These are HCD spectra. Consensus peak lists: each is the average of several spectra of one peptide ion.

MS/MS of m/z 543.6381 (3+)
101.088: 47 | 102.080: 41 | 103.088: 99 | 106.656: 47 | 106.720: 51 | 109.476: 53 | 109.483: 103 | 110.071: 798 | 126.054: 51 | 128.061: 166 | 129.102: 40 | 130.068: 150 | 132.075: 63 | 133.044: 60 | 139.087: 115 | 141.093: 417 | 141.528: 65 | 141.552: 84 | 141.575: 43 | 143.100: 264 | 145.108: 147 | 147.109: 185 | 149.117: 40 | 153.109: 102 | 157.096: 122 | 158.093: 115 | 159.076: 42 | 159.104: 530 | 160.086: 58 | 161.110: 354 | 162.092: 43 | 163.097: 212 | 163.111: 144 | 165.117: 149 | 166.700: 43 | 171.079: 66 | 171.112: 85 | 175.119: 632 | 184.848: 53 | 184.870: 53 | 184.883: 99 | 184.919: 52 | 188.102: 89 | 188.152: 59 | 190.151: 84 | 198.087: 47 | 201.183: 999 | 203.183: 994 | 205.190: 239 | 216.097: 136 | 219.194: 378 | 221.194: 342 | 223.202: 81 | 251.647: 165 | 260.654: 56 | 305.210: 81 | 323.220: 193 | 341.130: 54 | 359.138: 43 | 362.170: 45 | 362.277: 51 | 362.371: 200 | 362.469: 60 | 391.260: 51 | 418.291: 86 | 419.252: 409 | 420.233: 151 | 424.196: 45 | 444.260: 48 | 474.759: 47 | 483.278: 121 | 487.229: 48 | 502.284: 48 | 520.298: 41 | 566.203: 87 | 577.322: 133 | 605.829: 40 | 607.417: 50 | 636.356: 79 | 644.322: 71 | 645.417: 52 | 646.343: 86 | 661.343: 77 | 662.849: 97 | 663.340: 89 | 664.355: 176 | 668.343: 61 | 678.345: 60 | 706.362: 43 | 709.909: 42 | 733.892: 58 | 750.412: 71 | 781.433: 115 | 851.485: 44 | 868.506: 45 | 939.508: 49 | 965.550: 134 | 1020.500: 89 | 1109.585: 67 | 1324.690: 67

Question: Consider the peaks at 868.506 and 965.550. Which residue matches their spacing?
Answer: The interval measures 97.044 and matches proline (P), residue mass 97.053.

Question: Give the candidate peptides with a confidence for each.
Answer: (+304.21)-NTGSPTC(+57.02)K(+304.21)R 99%

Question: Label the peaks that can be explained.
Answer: {"y1": 175.119, "y2": 607.417, "y4": 868.506, "y5": 965.550, "y5++": 483.278, "y8++": 605.829, "b1": 419.252, "b2": 520.298, "b3": 577.322, "b4": 664.355, "y1-NH3": 158.093, "y3-NH3": 750.412, "y5-NH3++": 474.759, "b4-H2O": 646.343, "a1": 391.260, "a4": 636.356, "imm. C(cam)": 133.044, "intact tag": 305.210}

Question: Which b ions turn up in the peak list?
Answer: b1, b2, b3 and b4.